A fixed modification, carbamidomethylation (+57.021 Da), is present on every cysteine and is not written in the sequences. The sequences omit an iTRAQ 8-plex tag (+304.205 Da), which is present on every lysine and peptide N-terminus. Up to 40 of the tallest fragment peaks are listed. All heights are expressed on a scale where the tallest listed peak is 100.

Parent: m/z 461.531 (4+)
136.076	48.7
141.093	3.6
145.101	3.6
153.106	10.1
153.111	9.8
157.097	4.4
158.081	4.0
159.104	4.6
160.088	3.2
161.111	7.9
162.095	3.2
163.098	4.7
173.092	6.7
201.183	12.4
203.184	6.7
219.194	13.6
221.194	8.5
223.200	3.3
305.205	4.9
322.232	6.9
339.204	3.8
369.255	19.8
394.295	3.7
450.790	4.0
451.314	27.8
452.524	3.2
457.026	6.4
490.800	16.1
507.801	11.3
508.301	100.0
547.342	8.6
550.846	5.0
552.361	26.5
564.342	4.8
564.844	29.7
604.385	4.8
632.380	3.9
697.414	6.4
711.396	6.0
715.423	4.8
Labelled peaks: 136.076 Imm-Y, 305.205 intact tag, 369.255 b1(2+), 450.790 b2(2+), 451.314 y1, 457.026 p-H2O(4+), 508.301 b3(2+), 552.361 y2, 564.844 b4(2+), 697.414 y3-H2O, 715.423 y3
Match: KYDLYTK
Assignment confidence: 0.99
Formula: C65[13C]21H139N18[15N]3O22; Monoisotopic mass: 1842.1019 Da; Explained intensity: 60%; Observed mass: 1842.095 Da

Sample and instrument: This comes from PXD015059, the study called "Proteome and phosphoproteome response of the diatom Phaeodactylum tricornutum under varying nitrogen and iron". Sample organism: Phaeodactylum tricornutum. Conditions of this sample: material: cells; fraction: fraction 1. Spectrometer: LTQ Orbitrap Velos.